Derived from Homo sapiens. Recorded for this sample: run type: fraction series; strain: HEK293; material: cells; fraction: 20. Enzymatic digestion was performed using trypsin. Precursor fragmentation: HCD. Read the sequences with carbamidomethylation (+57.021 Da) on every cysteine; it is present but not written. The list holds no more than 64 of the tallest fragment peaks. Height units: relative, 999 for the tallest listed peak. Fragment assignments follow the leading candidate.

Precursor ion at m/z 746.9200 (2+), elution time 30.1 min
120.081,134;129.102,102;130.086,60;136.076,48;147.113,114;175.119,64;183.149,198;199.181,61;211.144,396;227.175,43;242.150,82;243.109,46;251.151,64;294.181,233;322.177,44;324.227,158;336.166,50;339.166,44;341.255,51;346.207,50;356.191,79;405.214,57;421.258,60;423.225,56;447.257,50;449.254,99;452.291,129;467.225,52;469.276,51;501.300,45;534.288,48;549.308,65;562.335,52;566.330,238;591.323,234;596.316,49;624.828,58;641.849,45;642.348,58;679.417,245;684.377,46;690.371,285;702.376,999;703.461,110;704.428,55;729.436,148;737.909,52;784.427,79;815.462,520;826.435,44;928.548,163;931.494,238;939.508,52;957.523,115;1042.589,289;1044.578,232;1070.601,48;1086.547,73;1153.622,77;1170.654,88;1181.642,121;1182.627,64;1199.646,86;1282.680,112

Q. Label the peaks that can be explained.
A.
  120.081 imm(F)
  129.102 y1-H2O
  130.086 y1-NH3
  147.113 y1
  183.149 a2
  211.144 b2
  294.181 y2
  336.166 internal-PTH
  405.214 y3-H2O
  421.258 a4
  423.225 y3
  449.254 b4
  562.335 b5
  591.323 y9++
  596.316 internal-PTHLF
  641.849 y10++
  642.348 y10++ M+1
  690.371 y11++
  737.909 precursor-H2O++
  784.427 y6
  931.494 y7
  939.508 b8-H2O
  957.523 b8
  1044.578 y8
  1070.601 b9
  1181.642 y9
  1182.627 b10-NH3
  1199.646 b10
  1282.680 y10

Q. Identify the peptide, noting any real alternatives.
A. IPTHLFTFIQ[Deamidated]FK
P(correct): 0.90

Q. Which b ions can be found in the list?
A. b2, b4, b5, b8, b9 and b10.

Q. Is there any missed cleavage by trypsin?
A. No missed cleavages.

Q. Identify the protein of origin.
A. RNA-binding protein RO60 (RO60, P10155), residues 121 to 132.